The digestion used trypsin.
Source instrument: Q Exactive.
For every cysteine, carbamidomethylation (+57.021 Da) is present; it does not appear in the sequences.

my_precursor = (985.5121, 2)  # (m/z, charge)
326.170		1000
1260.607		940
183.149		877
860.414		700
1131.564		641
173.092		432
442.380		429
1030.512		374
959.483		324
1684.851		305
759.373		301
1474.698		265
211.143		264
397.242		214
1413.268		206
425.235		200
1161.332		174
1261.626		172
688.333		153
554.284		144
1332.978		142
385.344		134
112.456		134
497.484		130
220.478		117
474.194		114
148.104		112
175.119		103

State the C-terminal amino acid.
R = arginine.

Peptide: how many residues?
A total of 18 residues.

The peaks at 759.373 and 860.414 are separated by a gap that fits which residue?
The spacing of 101.041 matches threonine (T), whose residue mass is 101.048.

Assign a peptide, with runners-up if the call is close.
TAIPIDVETAVTAQEQQR
Confidence: 0.99
Could also be: none close

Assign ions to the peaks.
326.170 = internal PID, 1260.607 = y11, 183.149 = internal IP-CO, 860.414 = y7, 1131.564 = y10, 173.092 = b2, 1030.512 = y9, 959.483 = y8, 1684.851 = y15, 759.373 = y6, 1474.698 = y13, 211.143 = internal IP, 425.235 = internal PIDV, 688.333 = y5, 175.119 = y1